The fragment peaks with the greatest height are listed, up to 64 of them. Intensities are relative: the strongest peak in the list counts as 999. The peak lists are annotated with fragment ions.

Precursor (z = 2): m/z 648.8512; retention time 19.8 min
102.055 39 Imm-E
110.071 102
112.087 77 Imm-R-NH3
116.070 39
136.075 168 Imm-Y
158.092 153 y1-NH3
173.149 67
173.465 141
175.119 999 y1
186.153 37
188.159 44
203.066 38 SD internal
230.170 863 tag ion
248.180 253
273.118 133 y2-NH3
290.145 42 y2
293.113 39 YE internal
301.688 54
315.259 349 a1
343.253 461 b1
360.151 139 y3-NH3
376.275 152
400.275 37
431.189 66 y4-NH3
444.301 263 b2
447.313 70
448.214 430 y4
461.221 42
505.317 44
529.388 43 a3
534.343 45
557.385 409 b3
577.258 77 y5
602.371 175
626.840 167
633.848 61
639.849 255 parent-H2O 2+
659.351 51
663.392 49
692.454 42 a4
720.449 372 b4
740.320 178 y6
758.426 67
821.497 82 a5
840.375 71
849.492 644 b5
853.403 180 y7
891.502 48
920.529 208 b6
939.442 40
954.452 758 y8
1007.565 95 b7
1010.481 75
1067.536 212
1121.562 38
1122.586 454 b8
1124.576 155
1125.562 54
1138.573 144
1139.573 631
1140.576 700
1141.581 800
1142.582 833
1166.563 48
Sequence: [+229.1629]-ITLYEASDR
Confidence: firm, 99%
Lower-ranked matches: none close
Modified residues: a TMT 6/10/11-plex tag on the N-terminus; Chemical formula: C54[13C]4H94N13[15N]O19; Share of listed intensity explained: 59%; Backbone bonds with an ion: 8 of 8; Source protein: Amine oxidase domain-containing protein (CTHT_0057670, G0SCL6); Taxon: Chaetomium thermophilum; Neutral mass: 1295.688 Da; Order not fixed by the main ion series: none

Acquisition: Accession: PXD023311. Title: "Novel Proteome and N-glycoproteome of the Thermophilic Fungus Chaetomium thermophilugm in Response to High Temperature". Taxon: Thermochaetoides thermophila. Sample details: strain: CGMCC 3.17990; material: mycelium; medium: CCM medium; time: 3 days growth; temperature: 30, 50 and 55 °C mixed in one TMT set; fraction: 15. Digest: trypsin. MS instrument: Q Exactive Plus | fragmentation: HCD.